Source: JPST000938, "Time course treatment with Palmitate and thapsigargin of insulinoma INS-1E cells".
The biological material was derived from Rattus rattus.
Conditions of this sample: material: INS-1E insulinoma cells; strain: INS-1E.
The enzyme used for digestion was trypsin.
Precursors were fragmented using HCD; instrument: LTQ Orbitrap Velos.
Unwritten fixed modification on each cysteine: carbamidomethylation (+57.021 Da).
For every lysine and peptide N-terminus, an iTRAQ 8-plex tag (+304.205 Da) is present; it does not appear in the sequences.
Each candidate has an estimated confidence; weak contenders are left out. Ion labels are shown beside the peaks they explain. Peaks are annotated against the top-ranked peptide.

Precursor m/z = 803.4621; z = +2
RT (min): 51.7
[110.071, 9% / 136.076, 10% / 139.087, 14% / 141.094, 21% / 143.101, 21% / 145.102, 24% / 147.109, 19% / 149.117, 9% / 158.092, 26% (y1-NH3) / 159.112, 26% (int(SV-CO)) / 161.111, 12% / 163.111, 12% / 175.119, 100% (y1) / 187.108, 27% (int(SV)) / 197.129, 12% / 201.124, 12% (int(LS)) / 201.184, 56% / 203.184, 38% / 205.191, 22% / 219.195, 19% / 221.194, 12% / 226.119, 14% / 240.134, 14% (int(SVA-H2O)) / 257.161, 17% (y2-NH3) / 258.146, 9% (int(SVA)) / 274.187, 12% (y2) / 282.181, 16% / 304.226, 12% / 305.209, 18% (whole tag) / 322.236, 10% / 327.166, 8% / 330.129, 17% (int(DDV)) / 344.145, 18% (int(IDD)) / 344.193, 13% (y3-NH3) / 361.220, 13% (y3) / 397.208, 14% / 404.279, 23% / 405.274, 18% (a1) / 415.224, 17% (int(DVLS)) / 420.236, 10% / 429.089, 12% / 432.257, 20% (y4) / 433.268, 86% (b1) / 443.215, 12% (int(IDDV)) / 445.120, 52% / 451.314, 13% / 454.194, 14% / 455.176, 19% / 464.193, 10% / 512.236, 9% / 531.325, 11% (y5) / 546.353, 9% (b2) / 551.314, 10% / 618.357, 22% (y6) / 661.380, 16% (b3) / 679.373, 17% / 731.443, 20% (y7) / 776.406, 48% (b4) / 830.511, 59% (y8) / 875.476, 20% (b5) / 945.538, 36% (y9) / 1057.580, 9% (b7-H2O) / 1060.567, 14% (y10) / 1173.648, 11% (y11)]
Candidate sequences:
#1 QIDDVLSVASVR (0.99)
Calculated monoisotopic mass: 1604.9040 Da; Precursor mass error: +3.5 ppm; Matched intensity: 57%; Cleavages seen: 11 of 11; Neutral mass: 1604.910 Da